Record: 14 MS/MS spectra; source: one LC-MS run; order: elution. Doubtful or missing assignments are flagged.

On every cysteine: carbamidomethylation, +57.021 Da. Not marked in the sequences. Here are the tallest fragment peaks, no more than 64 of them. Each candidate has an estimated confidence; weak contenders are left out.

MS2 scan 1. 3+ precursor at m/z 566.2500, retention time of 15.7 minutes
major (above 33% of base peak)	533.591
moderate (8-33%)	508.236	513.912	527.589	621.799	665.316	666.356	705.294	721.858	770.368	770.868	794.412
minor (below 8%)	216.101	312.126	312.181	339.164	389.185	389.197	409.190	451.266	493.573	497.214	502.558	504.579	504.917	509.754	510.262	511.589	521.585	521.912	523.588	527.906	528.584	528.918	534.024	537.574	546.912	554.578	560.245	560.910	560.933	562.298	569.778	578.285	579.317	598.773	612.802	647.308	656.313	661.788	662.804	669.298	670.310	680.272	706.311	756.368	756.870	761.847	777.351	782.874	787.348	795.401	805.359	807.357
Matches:
1) SSLSS(+79.97)HSHQSQIYR	0.30
2) SS(+79.97)LSSHSHQSQIYR	0.30
3) SSLS(+79.97)SHSHQSQIYR	0.30
4) S(+79.97)SLSSHSHQSQIYR	0.05
Organism: Homo sapiens
Fragment matches under the best match:
533.591	p-H3PO4^3
666.356	y(5)
794.412	y(6)
705.294	y(11)^2
656.313	y(11)-H3PO4^2
805.359	y(13)^2
761.847	y(12)^2
451.266	y(3)
578.285	y(9)^2
756.870	y(13)-H3PO4^2 iso1
612.802	y(10)-H3PO4^2
756.368	y(13)-H3PO4^2
661.788	y(10)^2
509.754	y(8)^2
579.317	y(4)
562.298	y(4)-NH3
569.778	y(9)-NH3^2
560.245	p-H2O^3
389.197	y(6)-NH3^2

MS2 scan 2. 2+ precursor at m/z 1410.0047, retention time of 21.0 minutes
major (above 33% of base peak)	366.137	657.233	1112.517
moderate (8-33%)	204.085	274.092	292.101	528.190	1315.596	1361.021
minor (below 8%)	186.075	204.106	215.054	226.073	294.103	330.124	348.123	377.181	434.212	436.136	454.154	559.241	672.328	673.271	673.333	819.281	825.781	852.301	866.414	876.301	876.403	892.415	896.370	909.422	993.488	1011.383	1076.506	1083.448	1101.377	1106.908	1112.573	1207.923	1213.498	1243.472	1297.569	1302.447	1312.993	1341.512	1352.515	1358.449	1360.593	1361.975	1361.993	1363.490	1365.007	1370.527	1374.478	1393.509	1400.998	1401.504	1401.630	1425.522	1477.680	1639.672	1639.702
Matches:
1) AFGES(+79.97)STESDEEEEEGCGHTHCVR	0.25
2) AFGESSTES(+79.97)DEEEEEGCGHTHCVR	0.25
3) AFGESS(+79.97)TESDEEEEEGCGHTHCVR	0.25
4) AFGESST(+79.97)ESDEEEEEGCGHTHCVR	0.10
Organism: Homo sapiens
Fragment matches under the best match:
1361.021	p-H3PO4^2
1401.504	p-NH3^2
434.212	y(3)
1083.448	y(9)
1374.478	y(23)^2
672.328	y(5)
1341.512	y(11)
866.414	y(7)
1207.923	y(20)^2
1400.998	p-H2O^2

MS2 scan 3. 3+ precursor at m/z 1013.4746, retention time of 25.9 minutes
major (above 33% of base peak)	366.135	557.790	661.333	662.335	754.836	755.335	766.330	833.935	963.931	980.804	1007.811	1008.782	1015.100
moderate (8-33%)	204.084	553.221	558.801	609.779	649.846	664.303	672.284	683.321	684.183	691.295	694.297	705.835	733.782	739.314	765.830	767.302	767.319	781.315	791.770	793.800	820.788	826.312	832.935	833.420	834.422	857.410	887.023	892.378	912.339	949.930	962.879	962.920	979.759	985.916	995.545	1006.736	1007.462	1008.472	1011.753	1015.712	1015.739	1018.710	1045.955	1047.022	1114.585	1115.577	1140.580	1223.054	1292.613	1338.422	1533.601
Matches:
1) NSQKHS(+79.97)PTSEPTPPGDALPPVSSPHTHR	0.40
2) NSQKHSPTSEPT(+79.97)PPGDALPPVSSPHTHR	0.05
3) NS(+79.97)QKHSPTSEPTPPGDALPPVSSPHTHR	0.05
4) something unlisted	0.50
Fragment matches under the best match:
557.790	y(10)^2
1007.811	p-NH3^3
980.804	p-H3PO4^3
1007.462	p-H2O^3
962.920	b(18)^2
832.935	y(16)^2
857.410	b(17)-H3PO4^2
664.303	b(6)-H3PO4
1114.585	y(10)
649.846	y(12)^2

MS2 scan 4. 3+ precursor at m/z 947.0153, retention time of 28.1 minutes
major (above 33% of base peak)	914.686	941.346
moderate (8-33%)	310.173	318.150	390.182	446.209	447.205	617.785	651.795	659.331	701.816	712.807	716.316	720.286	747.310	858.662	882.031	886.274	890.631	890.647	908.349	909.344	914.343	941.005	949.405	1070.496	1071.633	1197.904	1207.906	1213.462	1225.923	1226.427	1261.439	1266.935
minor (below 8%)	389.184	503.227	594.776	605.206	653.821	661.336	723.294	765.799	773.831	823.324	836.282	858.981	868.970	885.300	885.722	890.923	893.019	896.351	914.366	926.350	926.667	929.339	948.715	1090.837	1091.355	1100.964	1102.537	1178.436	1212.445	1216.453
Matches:
1) GLM(+15.99)AGGRPEGQYS(+79.97)EDEDT(+79.97)DTDEYK	0.55
2) GLM(+15.99)AGGRPEGQYS(+79.97)EDEDTDT(+79.97)DEYK	0.35
Organism: Homo sapiens
Fragment matches under the best match:
941.346	p-NH3^3
1261.439	y(21)^2
716.316	b(14)-H3PO4^2
1226.427	y(20)^2 iso1
318.150	b(3)
310.173	y(2)
651.795	b(13)-H3PO4^2
941.005	p-H2O^3
1070.496	b(11)
659.331	b(7)
446.209	b(5)
1225.923	y(20)^2
1090.837	y(17)^2
773.831	b(15)-H3PO4^2
836.282	y(13)-H3PO4^2
1216.453	b(22)-H3PO4^2
914.366	p-H3PO4^3
1212.445	y(10)-H3PO4
389.184	b(4)
503.227	b(6)

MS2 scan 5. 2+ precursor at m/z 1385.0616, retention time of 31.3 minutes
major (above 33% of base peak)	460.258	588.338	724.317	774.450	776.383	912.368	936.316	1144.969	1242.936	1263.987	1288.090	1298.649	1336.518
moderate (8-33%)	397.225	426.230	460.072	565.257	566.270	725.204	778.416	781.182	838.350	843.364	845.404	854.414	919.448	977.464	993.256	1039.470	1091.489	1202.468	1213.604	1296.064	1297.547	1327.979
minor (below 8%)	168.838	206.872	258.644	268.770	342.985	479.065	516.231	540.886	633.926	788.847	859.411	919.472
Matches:
1) GYS(+79.97)S(+79.97)PEPDIQDSSGSEAQSVKPSTR	0.40
2) GY(+79.97)SS(+79.97)PEPDIQDSSGSEAQSVKPSTR	0.05
3) something unlisted	0.55
Fragment matches under the best match:
588.338	y(5)
460.258	y(4)
774.450	y(7)
781.182	b(6)
993.256	b(8)

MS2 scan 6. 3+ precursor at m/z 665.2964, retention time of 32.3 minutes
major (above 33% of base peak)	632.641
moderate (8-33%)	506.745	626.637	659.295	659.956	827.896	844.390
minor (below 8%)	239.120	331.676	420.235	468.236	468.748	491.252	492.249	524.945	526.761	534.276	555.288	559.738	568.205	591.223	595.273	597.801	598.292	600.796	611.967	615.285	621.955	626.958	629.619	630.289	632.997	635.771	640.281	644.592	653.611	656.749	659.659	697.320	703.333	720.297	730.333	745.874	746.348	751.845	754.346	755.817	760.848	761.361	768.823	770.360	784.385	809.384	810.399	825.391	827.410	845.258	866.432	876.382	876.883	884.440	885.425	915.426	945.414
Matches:
1) ELSKEDLS(+79.97)PAFDHSPNK	0.90
Modified residues: phosphorylation on S8
Matched intensity: 49%
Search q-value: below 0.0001
Organism: Homo sapiens
Order taken from the database: E1-L2, S3-K4, E5-S8, D12-K17
Fragment matches:
632.641	p-H3PO4^3
659.295	p-H2O^3
506.745	y(9)^2
844.390	y(7)
697.320	y(6)
876.883	y(15)^2 iso1
915.426	y(8)
876.382	y(15)^2
597.801	y(11)-H3PO4^2
884.440	b(8)-H3PO4
768.823	y(13)^2
640.281	b(11)-H2O^2
491.252	b(9)-H3PO4^2
526.761	b(10)-H3PO4^2

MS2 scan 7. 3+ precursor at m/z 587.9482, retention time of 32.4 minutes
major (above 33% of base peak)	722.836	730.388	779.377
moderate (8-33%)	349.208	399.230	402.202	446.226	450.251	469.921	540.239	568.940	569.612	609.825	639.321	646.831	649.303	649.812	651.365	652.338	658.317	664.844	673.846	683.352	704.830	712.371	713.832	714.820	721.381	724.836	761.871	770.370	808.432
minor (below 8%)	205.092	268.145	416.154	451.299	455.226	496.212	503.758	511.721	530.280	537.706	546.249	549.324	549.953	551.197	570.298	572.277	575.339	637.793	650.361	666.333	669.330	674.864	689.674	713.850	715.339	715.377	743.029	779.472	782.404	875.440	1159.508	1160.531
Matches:
1) GFLERPSS(+79.97)ASTVTTTK	0.45
2) GFLERPS(+79.97)SASTVTTTK	0.30
3) GFLERPSSAS(+79.97)TVTTTK	0.20
Organism: Homo sapiens
Fragment matches under the best match:
730.388	y(14)-H3PO4^2
779.377	y(14)^2
722.836	y(13)^2
450.251	y(4)
713.832	y(13)-H2O^2
658.317	y(12)^2
673.846	y(13)-H3PO4^2
770.370	b(7)-NH3
399.230	LER internal
568.940	y(15)^3
649.812	y(12)-NH3^2
349.208	y(3)
808.432	y(8)
649.303	y(12)-H2O^2
683.352	b(6)-NH3
549.324	y(5)
1159.508	y(11)
650.361	y(6)

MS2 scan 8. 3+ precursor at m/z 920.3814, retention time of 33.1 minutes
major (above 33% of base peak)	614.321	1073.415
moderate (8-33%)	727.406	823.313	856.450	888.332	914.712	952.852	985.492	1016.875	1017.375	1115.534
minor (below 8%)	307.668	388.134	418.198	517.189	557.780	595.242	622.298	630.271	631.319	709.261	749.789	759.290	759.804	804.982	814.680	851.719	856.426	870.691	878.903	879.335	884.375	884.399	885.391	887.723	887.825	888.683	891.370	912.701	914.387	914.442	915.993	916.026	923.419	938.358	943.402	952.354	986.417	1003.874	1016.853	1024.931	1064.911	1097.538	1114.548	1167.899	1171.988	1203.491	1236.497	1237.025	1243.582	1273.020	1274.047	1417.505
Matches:
1) S(+79.97)QTTTERDSDTDVEEEELPVENR	0.60
2) SQTTTERDS(+79.97)DTDVEEEELPVENR	0.10
3) SQTT(+79.97)TERDSDTDVEEEELPVENR	0.05
4) SQT(+79.97)TTERDSDTDVEEEELPVENR	0.05
5) something unlisted	0.20
Fragment matches under the best match:
614.321	y(5)
1073.415	b(18)^2
727.406	y(6)
823.313	b(14)^2
1017.375	b(17)^2 iso1
856.450	y(7)
1016.875	b(17)^2
985.492	y(8)
888.332	b(15)^2 iso1
914.712	p-NH3^3
709.261	b(12)^2
887.825	b(15)^2
1064.911	b(18)-NH3^2
887.723	p-H3PO4^3
879.335	b(15)-NH3^2
952.354	b(16)^2
749.789	b(13)-H2O^2
418.198	y(3)
1114.548	y(9)
914.387	p-H2O^3
388.134	EEE internal
1243.582	y(10)
1417.505	b(12)
557.780	y(9)^2
630.271	b(6)-H3PO4
307.668	y(5)^2
622.298	y(10)^2

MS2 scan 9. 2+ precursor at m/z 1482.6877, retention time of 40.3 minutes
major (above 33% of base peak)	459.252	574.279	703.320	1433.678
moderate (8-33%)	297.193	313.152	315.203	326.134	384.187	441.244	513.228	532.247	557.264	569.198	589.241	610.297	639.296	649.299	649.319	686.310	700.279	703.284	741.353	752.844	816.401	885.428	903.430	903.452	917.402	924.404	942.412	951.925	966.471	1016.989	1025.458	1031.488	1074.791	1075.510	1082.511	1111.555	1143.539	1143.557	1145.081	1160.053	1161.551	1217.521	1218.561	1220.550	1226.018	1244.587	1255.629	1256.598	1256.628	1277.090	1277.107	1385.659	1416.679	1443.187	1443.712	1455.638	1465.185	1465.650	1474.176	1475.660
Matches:
1) SQVSEDGTLRS(+79.97)LEPEPQQSLEDGSPAK	0.50
2) S(+79.97)QVSEDGTLRSLEPEPQQSLEDGSPAK	0.25
3) SQVSEDGT(+79.97)LRSLEPEPQQSLEDGSPAK	0.10
4) something unlisted	0.15
Organism: Homo sapiens
Fragment matches under the best match:
1433.678	p-H3PO4^2
459.252	y(5)
703.320	y(7)
574.279	y(6)
1256.628	b(12)-H3PO4 iso1
441.244	y(5)-H2O
1160.053	y(21)^2
1255.629	b(12)-H3PO4
1385.659	y(13)
315.203	y(3)
816.401	y(8)
741.353	b(14)-H3PO4^2
1474.176	p-NH3^2
903.452	y(9)
703.284	b(7)
917.402	b(9)
1465.650	y(14)-NH3
1256.598	y(12)
384.187	b(4)-H2O
557.264	y(6)-NH3
885.428	y(9)-H2O
686.310	y(7)-NH3
1031.488	y(10)
513.228	b(5)-H2O
1082.511	b(20)-H3PO4^2

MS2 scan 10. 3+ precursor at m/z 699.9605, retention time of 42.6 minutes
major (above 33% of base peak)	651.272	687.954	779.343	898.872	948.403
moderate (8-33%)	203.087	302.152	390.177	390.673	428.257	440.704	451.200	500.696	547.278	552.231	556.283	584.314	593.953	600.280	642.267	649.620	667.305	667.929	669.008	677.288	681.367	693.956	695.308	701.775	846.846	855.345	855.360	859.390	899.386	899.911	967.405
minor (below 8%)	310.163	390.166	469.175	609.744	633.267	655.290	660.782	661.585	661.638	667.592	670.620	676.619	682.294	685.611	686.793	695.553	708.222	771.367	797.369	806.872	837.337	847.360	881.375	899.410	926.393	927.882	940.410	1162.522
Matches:
1) AMVSPFHS(+79.97)PPSTPSS(+79.97)PGVR	0.65
2) AMVSPFHS(+79.97)PPSTPS(+79.97)SPGVR	0.15
3) something unlisted	0.20
Fragment matches under the best match:
779.343	y(7)
948.403	y(17)^2
651.272	b(12)-H2O^2
898.872	y(16)^2
667.305	p-H3PO4^3
390.177	y(7)^2
203.087	b(2)
302.152	b(3)
440.704	y(8)^2
584.314	y(6)-H3PO4
428.257	y(4)
855.360	y(15)^2
693.956	p-H2O^3
899.911	y(17)-H3PO4^2 iso1
681.367	y(7)-H3PO4
846.846	y(15)-NH3^2
682.294	y(6)
609.744	b(11)^2
899.410	y(17)-H3PO4^2

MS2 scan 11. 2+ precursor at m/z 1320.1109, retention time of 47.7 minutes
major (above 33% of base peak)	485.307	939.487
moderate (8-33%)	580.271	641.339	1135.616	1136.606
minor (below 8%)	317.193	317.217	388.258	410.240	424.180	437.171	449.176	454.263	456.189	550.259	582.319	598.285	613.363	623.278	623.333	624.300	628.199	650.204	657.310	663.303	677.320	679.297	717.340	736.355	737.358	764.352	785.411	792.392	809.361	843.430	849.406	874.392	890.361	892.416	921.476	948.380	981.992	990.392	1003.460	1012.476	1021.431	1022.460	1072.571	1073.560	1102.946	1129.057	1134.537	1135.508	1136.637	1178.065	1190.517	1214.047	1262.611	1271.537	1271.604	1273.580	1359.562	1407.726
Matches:
1) GDLGPASPS(+79.97)QELGSQPVPGGDGAPALGK	0.60
2) GDLGPAS(+79.97)PSQELGSQPVPGGDGAPALGK	0.30
Organism: Homo sapiens
Fragment matches under the best match:
939.487	y(11)
485.307	y(5)
1135.616	y(13)
580.271	b(7)-H2O
613.363	y(7)
785.411	y(9)
1134.537	b(12)-H3PO4
317.217	y(3)
623.333	y(14)-H2O^2
764.352	b(9)-H3PO4
892.416	b(10)-H3PO4
921.476	y(11)-H2O
388.258	y(4)
598.285	b(7)
1271.537	b(13)-H2O
677.320	b(8)-H2O
990.392	b(10)
1359.562	b(14)-NH3
1407.726	y(16)
1012.476	y(21)-H2O^2

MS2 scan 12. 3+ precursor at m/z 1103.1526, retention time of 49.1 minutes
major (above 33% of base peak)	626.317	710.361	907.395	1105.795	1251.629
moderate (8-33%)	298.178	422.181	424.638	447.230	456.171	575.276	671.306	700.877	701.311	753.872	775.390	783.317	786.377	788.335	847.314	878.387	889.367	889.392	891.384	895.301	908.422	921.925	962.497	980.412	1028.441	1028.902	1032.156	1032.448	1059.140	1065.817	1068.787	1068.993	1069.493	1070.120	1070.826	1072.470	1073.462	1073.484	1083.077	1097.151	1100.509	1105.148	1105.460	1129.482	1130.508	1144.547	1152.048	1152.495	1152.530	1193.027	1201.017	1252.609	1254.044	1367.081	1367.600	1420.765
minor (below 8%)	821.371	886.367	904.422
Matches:
1) M(+15.99)LSVQCATPS(+79.97)PPTS(+79.97)PASPAPPANPLSSESPR	0.55
2) M(+15.99)LSVQCATPS(+79.97)PPTSPAS(+79.97)PAPPANPLSSESPR	0.20
3) M(+15.99)LSVQCATPS(+79.97)PPT(+79.97)SPASPAPPANPLSSESPR	0.05
4) M(+15.99)LSVQCATPSPPTS(+79.97)PAS(+79.97)PAPPANPLSSESPR	0.05
5) something unlisted	0.15
Organism: Homo sapiens
Fragment matches under the best match:
626.317	y(12)^2
710.361	y(14)^2
907.395	b(8)
1251.629	y(12)
1201.017	y(23)^2
575.276	b(5)
889.392	b(8)-H2O
1069.493	y(21)^2 iso1
1068.993	y(21)^2
1073.484	b(10)-H3PO4
753.872	y(15)^2
1152.495	y(22)^2
447.230	b(4)
788.335	b(7)-H2O
775.390	y(7)
1097.151	p-H2O^3
1367.081	y(26)^2
1152.048	y(23)-H3PO4^2

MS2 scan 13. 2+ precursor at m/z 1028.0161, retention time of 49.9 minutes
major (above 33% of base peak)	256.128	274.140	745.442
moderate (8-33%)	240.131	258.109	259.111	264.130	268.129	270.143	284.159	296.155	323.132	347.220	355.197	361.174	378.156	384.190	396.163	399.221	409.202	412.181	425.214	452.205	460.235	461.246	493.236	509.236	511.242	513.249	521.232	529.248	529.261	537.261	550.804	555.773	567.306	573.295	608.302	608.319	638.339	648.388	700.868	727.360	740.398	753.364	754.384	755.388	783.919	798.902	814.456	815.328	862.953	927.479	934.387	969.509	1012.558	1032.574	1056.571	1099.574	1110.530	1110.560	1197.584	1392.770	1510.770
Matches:
1) TATVSSPLTSPTS(+79.97)PSTLSLK	0.85
2) something unlisted	0.15
Modified residues: phosphorylation on S13
Matched intensity: 38%
Organism: Homo sapiens
Order taken from the database: T1-T3, V4-S5, S6-T9, P11-S13, S15-K20
Fragment matches:
745.442	y(7)
256.128	b(3)-H2O
274.140	b(3)
1110.530	y(10)
529.261	b(6)-H2O
814.456	y(8)-H3PO4
1012.558	y(10)-H3PO4
355.197	b(4)-H2O
460.235	b(5)
648.388	y(6)
1197.584	y(11)
555.773	y(10)^2
399.221	SPLT internal
927.479	b(10)-H2O

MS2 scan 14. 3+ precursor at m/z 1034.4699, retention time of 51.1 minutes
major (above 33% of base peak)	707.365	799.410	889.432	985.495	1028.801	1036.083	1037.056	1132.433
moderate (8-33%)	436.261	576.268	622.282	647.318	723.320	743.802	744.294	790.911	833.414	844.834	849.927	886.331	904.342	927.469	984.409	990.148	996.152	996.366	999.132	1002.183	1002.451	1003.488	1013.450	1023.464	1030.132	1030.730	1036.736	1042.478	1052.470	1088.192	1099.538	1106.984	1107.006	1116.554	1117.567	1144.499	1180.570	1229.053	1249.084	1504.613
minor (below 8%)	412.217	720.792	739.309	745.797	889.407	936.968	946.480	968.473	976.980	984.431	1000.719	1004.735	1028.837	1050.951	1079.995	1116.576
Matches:
1) (-17.03)-QEKPSS(+79.97)PSPMPSSTPSPSLNLGNTEEAIR	0.55
2) (-17.03)-QEKPS(+79.97)SPSPMPSSTPSPSLNLGNTEEAIR	0.25
3) (-17.03)-QEKPSSPS(+79.97)PMPSSTPSPSLNLGNTEEAIR	0.10
Organism: Homo sapiens
Fragment matches under the best match:
799.410	y(15)^2
707.365	y(13)^2
889.432	y(8)
1028.801	p-NH3^3
1132.433	b(10)
985.495	y(19)^2
904.342	b(8)
1107.006	b(21)^2
844.834	b(16)^2
790.911	y(15)-NH3^2
886.331	b(8)-H2O
744.294	b(14)-NH3^2
849.927	y(16)^2
1099.538	y(21)^2
1116.554	y(10)
622.282	b(6)-H3PO4
1504.613	b(14)
743.802	b(14)-H2O^2
984.431	b(19)-H2O^2
936.968	y(18)^2
976.980	y(19)-NH3^2
412.217	PSLN internal

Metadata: Sample from Homo sapiens. Cleavage enzyme: trypsin. Which instrument? autoflex.